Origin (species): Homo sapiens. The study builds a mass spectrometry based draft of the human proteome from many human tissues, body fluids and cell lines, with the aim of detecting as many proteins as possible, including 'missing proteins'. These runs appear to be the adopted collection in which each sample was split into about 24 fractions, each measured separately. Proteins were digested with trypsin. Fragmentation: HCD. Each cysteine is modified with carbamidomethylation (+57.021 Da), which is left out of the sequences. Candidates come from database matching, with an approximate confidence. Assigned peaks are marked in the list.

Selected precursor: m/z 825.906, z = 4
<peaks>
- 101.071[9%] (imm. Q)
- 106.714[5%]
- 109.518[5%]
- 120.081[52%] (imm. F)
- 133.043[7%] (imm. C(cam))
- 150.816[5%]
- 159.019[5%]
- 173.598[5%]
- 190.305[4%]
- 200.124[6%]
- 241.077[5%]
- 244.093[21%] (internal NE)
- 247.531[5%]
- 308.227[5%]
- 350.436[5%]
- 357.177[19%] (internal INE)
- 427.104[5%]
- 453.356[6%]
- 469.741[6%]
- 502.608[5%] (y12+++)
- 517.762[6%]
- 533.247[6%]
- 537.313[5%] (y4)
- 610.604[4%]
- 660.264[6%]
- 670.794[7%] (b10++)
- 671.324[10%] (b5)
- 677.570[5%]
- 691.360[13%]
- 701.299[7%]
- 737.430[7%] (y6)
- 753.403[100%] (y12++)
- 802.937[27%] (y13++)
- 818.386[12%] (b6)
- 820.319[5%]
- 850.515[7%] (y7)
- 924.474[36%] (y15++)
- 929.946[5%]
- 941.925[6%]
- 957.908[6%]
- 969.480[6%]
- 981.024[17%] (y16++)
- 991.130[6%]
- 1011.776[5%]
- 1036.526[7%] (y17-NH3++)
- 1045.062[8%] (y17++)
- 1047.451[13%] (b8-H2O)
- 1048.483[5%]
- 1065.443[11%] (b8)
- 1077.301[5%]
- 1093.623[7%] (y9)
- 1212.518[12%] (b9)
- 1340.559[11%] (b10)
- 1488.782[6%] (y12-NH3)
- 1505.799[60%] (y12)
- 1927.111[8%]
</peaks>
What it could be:
1. [Acetyl]-LKEEEFCSFQINEVPWEDKISILNYK	fairly high, 90%
PTMs: acetylation on the N-terminus; Bond coverage: 12 of 25; Observed mass: 3299.595 Da; Residues whose order the peaks leave open: L1-E5, C7-S8, N12-E13, P15-E17, D18-K19, S21-I22, L23-K26